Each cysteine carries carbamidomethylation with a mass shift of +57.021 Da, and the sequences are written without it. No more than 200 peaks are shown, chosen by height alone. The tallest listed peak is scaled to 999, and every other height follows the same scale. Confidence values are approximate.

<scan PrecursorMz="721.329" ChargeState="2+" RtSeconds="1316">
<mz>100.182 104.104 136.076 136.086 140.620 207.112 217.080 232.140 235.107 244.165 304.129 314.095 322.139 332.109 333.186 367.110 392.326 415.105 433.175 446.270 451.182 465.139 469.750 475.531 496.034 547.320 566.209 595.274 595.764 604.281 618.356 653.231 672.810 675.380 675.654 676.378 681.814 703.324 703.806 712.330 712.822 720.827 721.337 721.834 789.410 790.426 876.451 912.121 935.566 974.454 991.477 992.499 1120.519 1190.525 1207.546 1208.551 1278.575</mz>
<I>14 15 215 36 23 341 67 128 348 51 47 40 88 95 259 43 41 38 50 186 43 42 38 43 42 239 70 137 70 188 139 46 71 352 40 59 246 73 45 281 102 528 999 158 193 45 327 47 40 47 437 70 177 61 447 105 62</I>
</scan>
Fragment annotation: 136.08 = imm. Y, 207.11 = a(2), 217.08 = internal SE, 232.14 = y(2), 235.11 = b(2), 304.13 = b(3)-H2O, 314.10 = internal SED-H2O, 322.14 = b(3), 332.11 = internal SED, 333.19 = y(3), 433.18 = b(4)-H2O, 446.27 = y(4), 451.18 = b(4), 547.32 = y(5), 566.21 = b(5), 595.27 = y(12)-H2O²⁺, 595.76 = y(12)-NH3²⁺, 604.28 = y(12)²⁺, 618.36 = y(6), 653.23 = b(6), 675.38 = y(7), 676.38 = y(7) isotope, 712.33 = p-H2O²⁺, 712.82 = p-NH3²⁺, 789.41 = y(8), 876.45 = y(9), 974.45 = y(10)-NH3, 991.48 = y(10), 1120.52 = y(11), 1190.53 = y(12)-NH3, 1207.55 = y(12), 1208.55 = y(12) isotope, 1278.58 = y(13)
Putative peptide: YASEDSNGATLTGR
Est. probability: 99%
Mods: none
Chemical formula: C58H92N18O25
Intensity explained: 66%
Backbone bonds with an ion: 12 of 13
Measured neutral mass: 1440.643 Da

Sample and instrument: Experimental condition: run type: standard. Fragmentation = HCD. Origin: chemical peptide synthesis.